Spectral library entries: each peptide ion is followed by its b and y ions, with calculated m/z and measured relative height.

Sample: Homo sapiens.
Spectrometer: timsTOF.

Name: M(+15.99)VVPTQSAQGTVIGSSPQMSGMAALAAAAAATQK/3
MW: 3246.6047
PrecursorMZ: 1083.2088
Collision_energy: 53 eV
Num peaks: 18
247.111 69 b2+
346.180 71 b3+
518.293 80 y5+
589.330 82 y6+
660.367 59 y7+
731.405 100 y8+
759.371 72 b7+
802.442 96 y9+
830.408 63 b8+
915.526 58 y10+
960.469 81 y21++
986.563 34 y11+
1015.488 54 b10+
1017.011 54 y22++
1057.600 54 y12+
1145.580 54 y25++
1245.662 67 y14+
1559.773 51 b16+

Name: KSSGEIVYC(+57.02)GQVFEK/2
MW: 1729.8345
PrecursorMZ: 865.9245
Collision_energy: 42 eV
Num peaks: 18
276.155 76 y2+
360.188 100 b4+
423.224 72 y3+
489.230 54 b5+
522.292 56 y4+
602.314 57 b6+
650.351 50 y5+
701.383 56 b7+
707.372 46 y6+
864.446 56 b8+
867.403 59 y7+
1024.477 36 b9+
1030.466 73 y8+
1081.498 7 b10+
1129.535 72 y9+
1209.557 9 b11+
1242.619 13 y10+
1308.625 44 b12+

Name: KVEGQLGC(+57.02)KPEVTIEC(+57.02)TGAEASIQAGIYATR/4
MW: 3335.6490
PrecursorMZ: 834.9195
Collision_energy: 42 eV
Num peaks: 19
510.267 55 y4+
623.351 34 y5+
655.377 56 b6+
680.373 68 y6+
713.872 29 b13++
751.410 51 y7+
770.414 31 b14++
834.904 100 y16++
834.935 26 b15++
872.429 26 b8+
879.468 43 y8+
914.950 34 b16++
965.474 38 b17++
993.985 30 b18++
1000.524 29 b9+
1079.584 23 y10+
1150.621 21 y11+
1229.601 23 b23++
1357.660 30 b26++